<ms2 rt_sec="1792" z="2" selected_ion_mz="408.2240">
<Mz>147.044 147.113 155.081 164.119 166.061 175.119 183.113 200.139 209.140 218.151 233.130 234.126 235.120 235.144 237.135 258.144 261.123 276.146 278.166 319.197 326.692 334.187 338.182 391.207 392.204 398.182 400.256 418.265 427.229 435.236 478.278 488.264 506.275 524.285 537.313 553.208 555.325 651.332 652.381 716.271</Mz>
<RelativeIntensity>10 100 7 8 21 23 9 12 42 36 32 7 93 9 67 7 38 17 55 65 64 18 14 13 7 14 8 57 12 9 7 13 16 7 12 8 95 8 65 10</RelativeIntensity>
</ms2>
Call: YPHVTAK
Assignment confidence: 99%
Competing matches: none close
Mods: none; Formula: C38H58N10O10; Calculated mass: 814.4337 Da; Mass error: -0.4 ppm; Bonds covered: 6 of 6; Precursor neutral mass: 814.433 Da; Order not fixed by the main ion series: none
Peak labels: 147.11 = y1; 200.14 = y2-H2O; 209.14 = internal HV-CO; 218.15 = y2; 233.13 = a2; 235.12 = internal PH; 237.14 = internal HV; 261.12 = b2; 278.17 = y5^2; 319.20 = y3; 326.69 = y6^2; 334.19 = internal PHV; 338.18 = internal HVT; 398.18 = b3; 400.26 = y4-H2O; 418.27 = y4; 435.24 = internal PHVT; 506.28 = internal PHVTA; 537.31 = y5-H2O; 555.33 = y5; 652.38 = y6

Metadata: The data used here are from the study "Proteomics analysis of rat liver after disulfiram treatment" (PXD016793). Species sampled: Rattus norvegicus. The enzyme used for digestion was trypsin. Tandem mass spectra were obtained on Q Exactive by means of HCD fragmentation.